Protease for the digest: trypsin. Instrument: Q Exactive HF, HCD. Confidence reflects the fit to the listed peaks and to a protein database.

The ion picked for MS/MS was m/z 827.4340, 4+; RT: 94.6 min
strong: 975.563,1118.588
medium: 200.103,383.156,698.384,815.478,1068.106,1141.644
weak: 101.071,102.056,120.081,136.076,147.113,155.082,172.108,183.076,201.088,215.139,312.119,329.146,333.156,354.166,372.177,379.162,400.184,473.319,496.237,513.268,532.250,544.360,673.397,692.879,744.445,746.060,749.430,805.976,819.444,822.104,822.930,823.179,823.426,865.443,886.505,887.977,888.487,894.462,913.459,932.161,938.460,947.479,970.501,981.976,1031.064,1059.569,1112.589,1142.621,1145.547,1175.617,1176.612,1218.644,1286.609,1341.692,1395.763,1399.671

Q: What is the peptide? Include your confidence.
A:
1. QAEAILSNQEYTLAHLEPPDSLAAAEAGIRK	0.99

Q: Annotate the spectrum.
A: [(101.071, "a1"), (102.056, "imm E"), (136.076, "imm Y"), (147.113, "y1"), (172.108, "a2"), (183.076, "b2-NH3"), (200.103, "b2"), (201.088, "int AE"), (215.139, "int TL"), (312.119, "b3-NH3"), (329.146, "b3"), (383.156, "b4-NH3"), (400.184, "b4"), (473.319, "y4"), (496.237, "b5-NH3"), (513.268, "b5"), (544.360, "y5"), (673.397, "y6"), (698.384, "y14²⁺"), (744.445, "y7"), (815.478, "y8"), (819.444, "y16²⁺"), (822.930, "prec-H2O⁴⁺"), (823.179, "prec-NH3⁴⁺"), (823.426, "prec-NH3⁴⁺ 13C"), (865.443, "y24³⁺"), (886.505, "y9"), (887.977, "y17²⁺"), (888.487, "y17²⁺ 13C"), (894.462, "y25³⁺"), (932.161, "y26³⁺"), (938.460, "b9-NH3"), (947.479, "b17-H2O²⁺"), (1145.547, "b21-H2O²⁺"), (1176.612, "y22²⁺"), (1395.763, "y14")]